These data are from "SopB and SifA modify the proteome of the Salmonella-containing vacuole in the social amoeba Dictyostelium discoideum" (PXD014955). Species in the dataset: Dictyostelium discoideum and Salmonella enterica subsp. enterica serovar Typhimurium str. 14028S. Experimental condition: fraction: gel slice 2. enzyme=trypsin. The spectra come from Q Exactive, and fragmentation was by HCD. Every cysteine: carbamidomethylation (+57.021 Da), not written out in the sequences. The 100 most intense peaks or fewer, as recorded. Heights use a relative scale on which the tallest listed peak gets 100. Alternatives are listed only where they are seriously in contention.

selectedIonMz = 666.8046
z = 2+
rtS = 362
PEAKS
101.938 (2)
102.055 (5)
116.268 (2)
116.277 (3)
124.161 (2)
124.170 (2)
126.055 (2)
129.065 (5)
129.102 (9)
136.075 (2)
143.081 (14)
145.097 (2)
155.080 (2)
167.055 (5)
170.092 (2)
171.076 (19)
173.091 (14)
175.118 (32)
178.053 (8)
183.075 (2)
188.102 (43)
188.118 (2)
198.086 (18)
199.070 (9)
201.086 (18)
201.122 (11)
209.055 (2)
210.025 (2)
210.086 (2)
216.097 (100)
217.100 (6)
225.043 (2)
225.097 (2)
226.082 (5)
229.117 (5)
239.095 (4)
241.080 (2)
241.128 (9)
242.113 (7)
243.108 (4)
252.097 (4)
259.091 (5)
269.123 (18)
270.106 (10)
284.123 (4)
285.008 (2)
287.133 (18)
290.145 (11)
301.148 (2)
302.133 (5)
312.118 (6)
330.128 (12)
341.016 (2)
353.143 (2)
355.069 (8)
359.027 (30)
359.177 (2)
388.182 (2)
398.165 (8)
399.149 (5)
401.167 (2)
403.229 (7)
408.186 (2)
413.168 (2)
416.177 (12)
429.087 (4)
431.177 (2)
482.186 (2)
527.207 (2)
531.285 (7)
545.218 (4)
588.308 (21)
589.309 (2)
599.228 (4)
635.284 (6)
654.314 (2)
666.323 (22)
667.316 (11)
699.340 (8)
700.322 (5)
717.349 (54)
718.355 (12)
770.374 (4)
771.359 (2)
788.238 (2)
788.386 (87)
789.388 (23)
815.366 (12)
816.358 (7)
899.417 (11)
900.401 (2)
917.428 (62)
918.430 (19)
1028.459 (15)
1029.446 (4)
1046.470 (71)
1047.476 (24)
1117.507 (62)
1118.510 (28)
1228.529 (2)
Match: NTAEEAEGQLDR (confidence 0.99)
Mods: none; Theoretical neutral mass: 1331.5953 Da; Share of listed intensity explained: 79%; Backbone bonds with an ion: 10 of 11; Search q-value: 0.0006; Protein: Myosin-2 heavy chain (mhcA, P08799); Taxon: Dictyostelium discoideum; Neutral mass: 1331.595 Da
Fragment annotation: 175.118 y1; 290.145 y2; 403.229 y3; 531.285 y4; 588.308 y5; 717.349 y6; 359.177 y6++; 788.386 y7; 917.428 y8; 1046.470 y9; 1117.507 y10; 216.097 b2; 287.133 b3; 416.177 b4; 545.218 b5; 699.340 y6-H2O; 700.322 y6-NH3; 770.374 y7-H2O; 771.359 y7-NH3; 899.417 y8-H2O; 900.401 y8-NH3; 1028.459 y9-H2O; 1029.446 y9-NH3; 198.086 b2-H2O; 199.070 b2-NH3; 269.123 b3-H2O; 270.106 b3-NH3; 398.165 b4-H2O; 399.149 b4-NH3; 527.207 b5-H2O; 599.228 b6-NH3; 188.102 a2; 388.182 a4; 145.097 int TA-CO; 155.080 int TA-H2O; 173.091 int TA; 183.075 int AE-H2O; 201.086 int AE; 201.122 int LD-CO; 229.117 int LD; 241.080 int EE-H2O; 259.091 int EE; 284.123 int TAE-H2O; 302.133 int TAE; 312.118 int AEE-H2O; 330.128 int AEE; 401.167 int AEEA; 431.177 int TAEE; 102.055 immonium E; 217.100 b2 13C; 589.309 y5 13C; 718.355 y6 13C; 789.388 y7 13C; 918.430 y8 13C; 1047.476 y9 13C; 1118.510 y10 13C